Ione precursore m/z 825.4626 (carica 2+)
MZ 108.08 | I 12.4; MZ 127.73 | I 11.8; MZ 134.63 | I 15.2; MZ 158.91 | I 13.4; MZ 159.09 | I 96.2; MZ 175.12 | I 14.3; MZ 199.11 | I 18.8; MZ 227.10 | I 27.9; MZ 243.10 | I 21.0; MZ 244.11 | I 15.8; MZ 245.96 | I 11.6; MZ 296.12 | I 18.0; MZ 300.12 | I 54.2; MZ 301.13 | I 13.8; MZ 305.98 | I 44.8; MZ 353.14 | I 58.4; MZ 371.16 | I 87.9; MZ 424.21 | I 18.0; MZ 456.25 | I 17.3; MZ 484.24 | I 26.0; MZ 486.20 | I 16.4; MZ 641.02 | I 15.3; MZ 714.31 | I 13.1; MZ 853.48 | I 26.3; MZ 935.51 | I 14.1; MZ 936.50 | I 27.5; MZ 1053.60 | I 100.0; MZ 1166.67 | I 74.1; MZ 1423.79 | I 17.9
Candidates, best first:
  [Delta:H(2)C(2)]-EASGLLSLTSTLYLR	0.40
Precursor neutral mass: 1648.911 Da
Labelled peaks:
  175.12 y1
  199.11 a2
  227.10 b2
  296.12 b3-H2O
  353.14 b4-H2O
  371.16 b4
  456.25 a5
  484.24 b5
  853.48 y7
  1053.60 y9
  1166.67 y10
  1423.79 y13

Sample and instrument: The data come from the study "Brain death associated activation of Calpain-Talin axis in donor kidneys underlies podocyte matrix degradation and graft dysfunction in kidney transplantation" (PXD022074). The sample comes from Homo sapiens. The sample: run type: fraction series; material: kidney cortex biopsy, pooled; fraction: gel slice 09. The protein sample was treated with trypsin for digestion. MS/MS acquired on Q Exactive HF.